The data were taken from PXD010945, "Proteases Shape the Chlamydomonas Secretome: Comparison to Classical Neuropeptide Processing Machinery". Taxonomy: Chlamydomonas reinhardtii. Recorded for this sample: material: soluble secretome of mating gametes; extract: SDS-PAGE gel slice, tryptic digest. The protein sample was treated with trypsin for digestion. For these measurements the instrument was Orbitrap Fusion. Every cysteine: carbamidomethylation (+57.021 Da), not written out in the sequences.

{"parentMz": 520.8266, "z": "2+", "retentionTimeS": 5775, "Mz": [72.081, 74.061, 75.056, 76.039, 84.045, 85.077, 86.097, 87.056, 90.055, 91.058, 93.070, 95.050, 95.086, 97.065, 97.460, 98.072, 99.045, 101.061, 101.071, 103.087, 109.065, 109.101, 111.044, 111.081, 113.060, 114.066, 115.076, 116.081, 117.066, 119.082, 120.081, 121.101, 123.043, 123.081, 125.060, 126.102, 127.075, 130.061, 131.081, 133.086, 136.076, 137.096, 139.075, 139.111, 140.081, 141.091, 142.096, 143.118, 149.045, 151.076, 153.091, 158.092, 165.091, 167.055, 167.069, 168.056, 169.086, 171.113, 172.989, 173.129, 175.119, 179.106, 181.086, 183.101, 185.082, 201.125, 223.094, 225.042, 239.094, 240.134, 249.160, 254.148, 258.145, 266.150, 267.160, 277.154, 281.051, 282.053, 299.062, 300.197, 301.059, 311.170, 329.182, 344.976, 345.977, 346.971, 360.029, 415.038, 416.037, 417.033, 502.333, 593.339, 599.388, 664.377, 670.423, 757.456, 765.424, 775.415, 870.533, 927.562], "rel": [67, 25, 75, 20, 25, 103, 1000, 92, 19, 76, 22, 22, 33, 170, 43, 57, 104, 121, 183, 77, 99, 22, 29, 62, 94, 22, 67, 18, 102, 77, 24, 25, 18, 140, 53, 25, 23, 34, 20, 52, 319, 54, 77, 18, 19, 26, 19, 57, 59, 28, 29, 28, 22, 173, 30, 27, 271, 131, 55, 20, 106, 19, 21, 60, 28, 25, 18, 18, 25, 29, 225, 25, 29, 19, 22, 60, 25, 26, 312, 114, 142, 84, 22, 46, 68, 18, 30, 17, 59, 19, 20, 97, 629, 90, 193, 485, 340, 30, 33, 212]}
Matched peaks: 175.119 y1+ +R | 502.333 y4+ +LTL | 599.388 y5+ +P | 300.197 y5++ | 670.423 y6+ +A | 757.456 y7+ +S | 870.533 y8+ +L | 927.562 y9+ +G | 171.113 b2+ +LG | 158.092 y1-NH3+ | 143.118 a2+ | 240.134 int GLS-H2O | 258.145 int GLS | 329.182 int GLSA | 74.061 immonium T | 86.097 immonium L/I
Top candidate: LGLSAPLTLR
Chance of being right: 99%
Lower-ranked matches: none found
Mods: none
Formula: C47H85N13O13
Error: -0.3 ppm
Bond coverage: 7 of 9
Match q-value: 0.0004
Protein: Protein kinase domain-containing protein (CHLRE_14g630750v5, A0A2K3CYN4)
Residues: 651-660
Observed mass: 1039.639 Da
Residues the ladder does not order: L7-L9